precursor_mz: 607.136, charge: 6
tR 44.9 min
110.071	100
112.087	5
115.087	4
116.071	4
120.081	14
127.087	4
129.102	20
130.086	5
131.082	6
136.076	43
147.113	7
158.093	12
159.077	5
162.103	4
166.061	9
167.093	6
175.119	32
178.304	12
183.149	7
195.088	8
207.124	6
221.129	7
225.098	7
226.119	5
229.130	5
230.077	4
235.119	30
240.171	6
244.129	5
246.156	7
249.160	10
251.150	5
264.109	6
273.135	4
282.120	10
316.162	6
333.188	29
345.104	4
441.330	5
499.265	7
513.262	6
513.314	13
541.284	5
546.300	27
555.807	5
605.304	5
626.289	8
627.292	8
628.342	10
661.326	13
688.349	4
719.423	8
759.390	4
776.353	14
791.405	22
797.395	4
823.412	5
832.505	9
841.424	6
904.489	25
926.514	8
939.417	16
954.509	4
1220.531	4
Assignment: IYDKIRDPHLEQLSHTFNPLSGHYDDGGVSAR (prob. 90%)
Monoisotopic mass: 3636.7710 Da | Protein: Tyrosinase copper-binding domain-containing protein (O3P69_015363, A0AAW0T582) | Order taken from the database: I1-D7, P8-L20, S21-H23, G27-V29
Matched peaks:
- immonium H, 110.071
- immonium R-NH3, 112.087
- immonium F, 120.081
- SA-CO internal, 131.082
- immonium Y, 136.076
- y(1)-NH3, 158.093
- SA internal, 159.077
- GH-CO internal, 167.093
- y(1), 175.119
- GH internal, 195.088
- PH-CO internal, 207.124
- SH internal, 225.098
- y(2)-NH3, 229.130
- DGG internal, 230.077
- PH internal, 235.119
- DK internal, 244.129
- y(2), 246.156
- a(2), 249.160
- HL internal, 251.150
- SGH-H2O internal, 264.109
- SGH internal, 282.120
- y(3)-NH3, 316.162
- y(3), 333.188
- DDGG internal, 345.104
- DKIR internal, 513.314
- y(6), 546.300
- PHLEQ internal, 605.304
- y(7), 661.326
- y(8), 776.353
- b(7), 904.489
- y(9), 939.417
- y(12), 1220.531

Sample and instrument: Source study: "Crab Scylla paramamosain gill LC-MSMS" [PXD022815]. Derived from Scylla paramamosain. The sample was digested using trypsin. Fragmentation was carried out by HCD, with Orbitrap Fusion Lumos as the instrument.